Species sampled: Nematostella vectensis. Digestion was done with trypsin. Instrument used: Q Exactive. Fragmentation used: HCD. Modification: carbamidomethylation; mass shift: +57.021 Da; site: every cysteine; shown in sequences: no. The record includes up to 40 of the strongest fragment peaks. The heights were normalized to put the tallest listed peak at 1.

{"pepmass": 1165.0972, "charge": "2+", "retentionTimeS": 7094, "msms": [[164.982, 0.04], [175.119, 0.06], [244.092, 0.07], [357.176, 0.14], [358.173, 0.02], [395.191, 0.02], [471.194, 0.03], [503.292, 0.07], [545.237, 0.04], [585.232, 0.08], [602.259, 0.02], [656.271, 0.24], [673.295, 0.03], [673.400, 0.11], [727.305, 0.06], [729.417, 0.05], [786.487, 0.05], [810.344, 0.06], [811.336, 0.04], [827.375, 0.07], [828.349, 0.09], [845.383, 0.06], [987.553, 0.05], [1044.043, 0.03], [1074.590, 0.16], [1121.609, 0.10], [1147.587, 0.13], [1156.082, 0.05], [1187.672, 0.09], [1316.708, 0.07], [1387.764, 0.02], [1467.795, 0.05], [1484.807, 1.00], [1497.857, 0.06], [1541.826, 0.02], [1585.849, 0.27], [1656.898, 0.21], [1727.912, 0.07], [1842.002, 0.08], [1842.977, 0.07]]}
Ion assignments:
175.119 y1
244.092 b2
357.176 b3
358.173 internal-NAAT
471.194 b4-NH3
503.292 y4
585.232 b5-NH3
602.259 b5
656.271 b6-NH3
673.295 b6
673.400 y6
727.305 b7-NH3
786.487 y7
827.375 b8-H2O
828.349 b8-NH3
845.383 b8
987.553 y9
1074.590 y10
1156.082 precursor-H2O++
1187.672 y11
1316.708 y12
1387.764 y13
1467.795 y14-NH3
1484.807 y14
1585.849 y15
1656.898 y16
1727.912 y17
Best match: QDLMNAATPAEISSNLGLNTIR (prob. 0.99)
Mods: none
Formula: C97H165N29O35S
Mass error: +2.4 ppm
Matched intensity: 81%
Backbone bonds with an ion: 15 of 21
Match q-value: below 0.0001
Observed mass: 2328.180 Da
Order taken from the database: Q1-D2, M4-N5, S14-N15, G17-L18, N19-I21